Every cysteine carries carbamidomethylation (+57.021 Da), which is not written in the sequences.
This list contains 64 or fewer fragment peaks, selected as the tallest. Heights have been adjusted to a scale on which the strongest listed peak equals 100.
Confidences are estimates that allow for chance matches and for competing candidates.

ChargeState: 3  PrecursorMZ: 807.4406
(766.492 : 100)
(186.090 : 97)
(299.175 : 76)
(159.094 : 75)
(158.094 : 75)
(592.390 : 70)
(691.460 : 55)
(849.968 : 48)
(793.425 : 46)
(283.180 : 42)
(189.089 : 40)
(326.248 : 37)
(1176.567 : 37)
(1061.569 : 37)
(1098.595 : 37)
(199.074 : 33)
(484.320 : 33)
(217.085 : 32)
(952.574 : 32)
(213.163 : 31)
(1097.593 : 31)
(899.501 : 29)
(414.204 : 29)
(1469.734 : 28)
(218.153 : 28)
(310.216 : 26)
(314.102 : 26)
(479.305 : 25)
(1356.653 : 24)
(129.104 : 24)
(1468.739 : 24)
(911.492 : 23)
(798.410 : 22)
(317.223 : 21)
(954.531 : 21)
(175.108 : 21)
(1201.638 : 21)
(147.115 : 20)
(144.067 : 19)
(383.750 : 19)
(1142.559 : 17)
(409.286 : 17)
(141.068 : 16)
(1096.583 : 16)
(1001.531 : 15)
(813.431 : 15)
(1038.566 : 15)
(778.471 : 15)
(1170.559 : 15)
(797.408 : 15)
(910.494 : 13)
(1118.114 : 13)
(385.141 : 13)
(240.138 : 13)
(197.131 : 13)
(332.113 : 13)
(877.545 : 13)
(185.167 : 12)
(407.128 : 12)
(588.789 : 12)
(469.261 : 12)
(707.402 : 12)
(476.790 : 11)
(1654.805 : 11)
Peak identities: a2 at 158.094, W immonium at 159.094, y2 at 175.108, b2 at 186.090, int. PGK at 283.180, b3 at 299.175, int. PVL at 310.216, y8++ at 383.750, int. PVLV at 409.286, b4 at 414.204, int. WPGK at 469.261, y9++ at 476.790, int. PGKPV at 479.305, y5 at 484.320, int. PGKPVL at 592.390, y8 at 766.492, b8 at 813.431, b9 at 910.494, y9 at 952.574, y18++ at 954.531, y20++ at 1061.569, y21++ at 1118.114, b14 at 1468.739, b14 isotope at 1469.734, b15 at 1654.805
Sequence: NAIDVGSRPWGESVWPGKPVLVG
How sure: good, 90%
PTMs: none
Elemental formula: C111H170N30O31
Calculated mass: 2419.2648 Da
Mass error: +14.5 ppm
Matched intensity: 50%
Neutral mass: 2419.300 Da

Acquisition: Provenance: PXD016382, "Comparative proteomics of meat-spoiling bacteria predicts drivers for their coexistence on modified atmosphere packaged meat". Experimental condition: material: bacterial cells; medium: meat simulation medium; time: exponential growth phase. Proteolysis was carried out with trypsin. The instrument was Q Exactive HF-X, and the fragmentation method was HCD.